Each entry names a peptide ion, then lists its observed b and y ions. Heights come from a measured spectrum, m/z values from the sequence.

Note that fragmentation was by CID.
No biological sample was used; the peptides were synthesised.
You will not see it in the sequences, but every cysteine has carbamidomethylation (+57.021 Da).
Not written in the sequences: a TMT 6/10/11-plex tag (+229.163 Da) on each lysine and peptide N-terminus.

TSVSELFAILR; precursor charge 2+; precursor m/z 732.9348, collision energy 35
288.203   7 y2 | 331.218   34 b1 | 401.287   9 y3 | 418.250   42 b2 | 472.324   16 y4 | 474.779   2 y8++ |
517.318   47 b3 | 524.313   4 y9++ | 604.350   36 b4 | 619.393   23 y5 | 846.477   93 b6 | 861.519   19 y7 |
948.551   87 y8 | 993.545   44 b7 | 1047.620   40 y9 | 1064.583   100 b8 | 1134.652   85 y10 | 1177.667   65 b9 |
1290.751   35 b10

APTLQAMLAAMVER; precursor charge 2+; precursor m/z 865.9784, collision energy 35
301.207   21 b1 | 398.260   1 b2 | 403.230   2 y3 | 499.308   7 b3 | 534.270   3 y4 | 605.308   7 y5 |
612.392   8 b4 | 676.345   12 y6 | 715.878   4 y13++ | 740.450   12 b5 | 789.429   11 y7 | 811.488   12 b6 |
920.469   15 y8 | 942.528   14 b7 | 991.506   25 y9 | 1055.612   10 b8 | 1119.565   23 y10 | 1126.649   10 b9 |
1197.686   9 b10 | 1232.649   9 y11 | 1328.727   5 b11 | 1333.697   5 y12 | 1427.795   3 b12 | 1430.749   100 y13 |
1556.838   8 b13

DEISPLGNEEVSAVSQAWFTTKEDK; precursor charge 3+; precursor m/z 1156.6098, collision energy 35
345.197   12 b1 | 376.276   44 y1 | 474.240   56 b2 | 489.305   4 y4++ | 491.303   11 y2 | 539.829   4 y5++ |
587.324   66 b3 | 590.353   5 y6++ | 620.345   15 y3 | 663.887   18 y7++ | 674.356   100 b4 | 756.927   36 y8++ |
771.409   5 b5 | 792.445   10 y9++ | 856.475   29 y10++ | 884.493   56 b6 | 899.991   25 y11++ | 941.514   30 b7 |
949.525   14 y12++ | 977.603   25 y4 | 985.043   15 y13++ | 1028.559   51 y14++ | 1055.557   30 b8 | 1078.651   62 y5 |
1179.698   60 y6 | 1184.600   33 b9 | 1207.136   10 y17++ | 1264.158   8 y18++ | 1292.668   33 y19++ | 1313.642   52 b10 |
1326.767   81 y7 | 1349.210   12 y20++ | 1397.737   53 y21++ | 1412.711   44 b11 | 1424.742   23 b22++ | 1441.253   78 y22++ |
1489.263   15 b23++ | 1497.795   29 y23++ | 1499.743   16 b12 | 1512.846   67 y8 | 1546.777   62 b24++ | 1562.316   18 y24++ |
1570.780   21 b13 | 1583.883   44 y9 | 1669.848   32 b14 | 1711.942   11 y10 | 1756.880   5 b15 | 1798.974   48 y11 |
1884.939   5 b16 | 1898.042   11 y12 | 1955.976   10 b17 | 1969.079   5 y13

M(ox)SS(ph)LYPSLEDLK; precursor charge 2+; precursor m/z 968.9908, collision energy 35
376.276   22 y1 | 377.206   8 b1 | 464.238   4 b2 | 489.360   43 y2 | 515.803   4 y7++ | 604.387   8 y3 |
733.429   6 y4 | 744.320   2 b4 | 780.892   8 y11++ | 846.513   16 y5 | 907.383   51 b5 | 933.545   6 y6 |
1030.598   100 y7 | 1193.661   22 y8 | 1306.746   22 y9 | 1333.595   6 b9 | 1448.622   14 b10 | 1560.776   2 y11 |
1561.706   4 b11

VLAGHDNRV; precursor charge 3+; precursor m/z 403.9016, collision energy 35
320.662   77 y5++ | 329.239   14 b1 | 349.172   27 y6++ | 354.224   41 b5++ | 384.691   36 y7++ | 388.230   77 y3 |
411.737   50 b6++ | 441.233   5 y8++ | 442.323   27 b2 | 503.257   86 y4 | 513.360   27 b3 | 570.381   100 b4 |
640.316   5 y5 | 697.338   5 y6

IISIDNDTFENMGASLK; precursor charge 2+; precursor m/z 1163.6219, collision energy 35
343.254   14 b1 | 376.276   32 y1 | 456.338   36 b2 | 489.360   21 y2 | 539.792   2 y8++ | 543.370   25 b3 |
576.392   24 y3 | 613.326   2 y9++ | 647.429   11 y4 | 656.454   22 b4 | 663.850   2 y10++ | 704.450   42 y5 |
721.363   3 y11++ | 771.481   100 b5 | 778.385   3 y12++ | 835.491   22 y6 | 885.524   19 b6 | 892.440   3 y14++ |
935.956   4 y15++ | 949.534   43 y7 | 992.498   3 y16++ | 1000.551   77 b7 | 1078.576   35 y8 | 1101.599   19 b8 |
1225.645   19 y9 | 1248.667   13 b9 | 1326.693   65 y10 | 1377.710   20 b10 | 1441.719   12 y11 | 1491.753   12 b11 |
1555.762   64 y12 | 1622.793   10 b12 | 1670.789   29 y13 | 1679.815   4 b13 | 1750.852   8 b14 | 1783.873   7 y14 |
1837.884   6 b15 | 1870.905   17 y15 | 1950.968   6 b16 | 1983.990   12 y16

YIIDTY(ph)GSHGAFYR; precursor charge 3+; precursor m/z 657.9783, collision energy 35
338.182   12 y2 | 375.688   21 y6++ | 393.234   11 b1 | 419.204   7 y7++ | 447.714   18 y8++ | 485.251   21 y3 |
506.318   22 b2 | 556.288   18 y4 | 569.229   23 y9++ | 613.309   98 y5 | 619.402   100 b3 | 677.267   13 y11++ |
680.313   26 b9++ | 708.824   18 b10++ | 733.809   9 y12++ | 734.429   98 b4 | 744.342   34 b11++ | 750.368   21 y6 |
790.351   9 y13++ | 817.876   19 b12++ | 835.476   17 b5 | 837.400   10 y7 | 894.422   20 y8 | 899.408   16 b13++ |
1078.506   4 b6 | 1135.527   7 b7 | 1137.451   6 y9 | 1222.559   2 b8 | 1238.499   1 y10 | 1353.526   1 y11